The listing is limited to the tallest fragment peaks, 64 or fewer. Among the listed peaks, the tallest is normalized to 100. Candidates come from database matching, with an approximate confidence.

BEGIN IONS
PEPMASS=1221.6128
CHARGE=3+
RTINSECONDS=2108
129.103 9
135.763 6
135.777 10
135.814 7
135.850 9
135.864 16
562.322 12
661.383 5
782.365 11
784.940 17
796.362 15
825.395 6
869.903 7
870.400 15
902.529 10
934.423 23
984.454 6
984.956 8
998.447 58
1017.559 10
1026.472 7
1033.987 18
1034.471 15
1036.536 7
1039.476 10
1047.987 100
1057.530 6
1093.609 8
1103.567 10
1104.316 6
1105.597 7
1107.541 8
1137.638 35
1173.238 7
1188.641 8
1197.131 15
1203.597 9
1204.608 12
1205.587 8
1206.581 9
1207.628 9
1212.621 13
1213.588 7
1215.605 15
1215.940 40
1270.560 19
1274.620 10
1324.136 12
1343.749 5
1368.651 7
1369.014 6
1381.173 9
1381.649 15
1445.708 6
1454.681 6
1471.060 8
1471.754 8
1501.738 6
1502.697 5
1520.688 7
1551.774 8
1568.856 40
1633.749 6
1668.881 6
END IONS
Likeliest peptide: TLSSGRASYSMEPSHFEQVPQNLVDQIVSEKAK (prob. 90%)
Mods: none
Molecular formula: C158H252N44O54S
Theoretical neutral mass: 3661.8046 Da
Precursor error: +3.3 ppm
Backbone bonds with an ion: 12 of 32
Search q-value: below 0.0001
Protein: Elongation factor G (fusA, B2UMU2)
Location: 683-715
Measured neutral mass: 3661.817 Da
Residues whose order the peaks leave open: T1-E12, P13-S14, P20-Q21, N22-V24, Q26-I27, S29-K33
Interpreted peaks: 129.103 -> y1-H2O, 562.322 -> y5, 661.383 -> y6, 784.940 -> y14²⁺, 796.362 -> b15²⁺, 869.903 -> b16²⁺, 902.529 -> y8, 934.423 -> b17²⁺, 998.447 -> b18²⁺, 1017.559 -> y9, 1036.536 -> y18²⁺, 1039.476 -> b19-NH3²⁺, 1047.987 -> b19²⁺, 1197.131 -> y21²⁺, 1215.605 -> prec-H2O³⁺, 1215.940 -> prec-NH3³⁺, 1270.560 -> b12, 1343.749 -> y12, 1381.173 -> b25²⁺, 1454.681 -> b14, 1501.738 -> b27²⁺, 1568.856 -> y14

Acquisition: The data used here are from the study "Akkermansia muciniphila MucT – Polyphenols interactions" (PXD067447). The sample was sourced from Akkermansia muciniphila ATCC BAA-835. Sample conditions: strain: MucT (ATCC BAA-835); material: cells; medium: basal medium; treatment: vehicle control; time: 21 h. Digestion was done with trypsin. How were the spectra acquired? On Orbitrap Exploris 480, using HCD.